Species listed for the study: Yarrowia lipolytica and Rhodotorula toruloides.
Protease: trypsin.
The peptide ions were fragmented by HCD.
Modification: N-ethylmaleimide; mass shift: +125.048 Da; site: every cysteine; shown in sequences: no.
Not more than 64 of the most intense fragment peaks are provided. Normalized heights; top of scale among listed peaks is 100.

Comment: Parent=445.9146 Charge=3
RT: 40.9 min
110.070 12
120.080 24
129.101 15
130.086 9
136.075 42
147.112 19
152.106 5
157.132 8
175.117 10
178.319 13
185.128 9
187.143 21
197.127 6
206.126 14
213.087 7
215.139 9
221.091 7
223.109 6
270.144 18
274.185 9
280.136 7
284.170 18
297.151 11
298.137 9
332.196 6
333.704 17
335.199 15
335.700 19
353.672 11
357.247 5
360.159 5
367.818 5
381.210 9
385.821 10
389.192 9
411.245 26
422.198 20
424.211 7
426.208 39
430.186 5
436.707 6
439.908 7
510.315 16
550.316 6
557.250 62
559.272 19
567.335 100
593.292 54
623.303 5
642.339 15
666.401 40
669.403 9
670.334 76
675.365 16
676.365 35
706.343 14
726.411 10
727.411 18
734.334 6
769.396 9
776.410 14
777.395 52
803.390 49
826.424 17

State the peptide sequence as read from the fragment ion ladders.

Given a precursor m/z of 445.9146 and a charge of 3+, the neutral mass equals 1334.722 Da.

y series, C-terminal end first, starting from the mass of water plus a proton (19.018):
y1 175.117: +156.099 = R
y2 274.185: +99.068 = V
y3 411.245: +137.060 = H
y4 510.315: +99.070 = V
y5 567.335: +57.020 = G
y6 666.401: +99.066 = V
What is left from the last y ion to MH+: 669.33 = an unassigned stretch

Series: b; read from: N-terminus; start: a proton (1.007):
b? 426.208: +425.201 = an unassigned stretch
b? 557.250: +131.042 = M
b? 670.334: +113.084 = L/I
b? 769.396: +99.062 = V
b? 826.424: +57.028 = G

These singly charged ions give only part of the sequence: <gap 425.201>MLVGVHVR. Leu and Ile weigh the same, so both are written L.

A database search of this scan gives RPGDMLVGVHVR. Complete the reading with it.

RPGD accounts for the 425.201 gap (calc. 425.202).
Total: 1334.724 Da calculated, 1334.722 Da from the precursor.

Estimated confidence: near certain
Peaks accounted for: 110.070 = immonium H | 175.117 = y1 | 206.126 = y3(2+) | 274.185 = y2 | 284.170 = y5(2+) | 333.704 = y6(2+) | 360.159 = internal-DML | 411.245 = y3 | 426.208 = b4 | 439.908 = parent-H2O(3+) | 510.315 = y4 | 550.316 = y5-NH3 | 557.250 = b5 | 567.335 = y5 | 642.339 = a6 | 666.401 = y6 | 670.334 = b6 | 769.396 = b7 | 826.424 = b8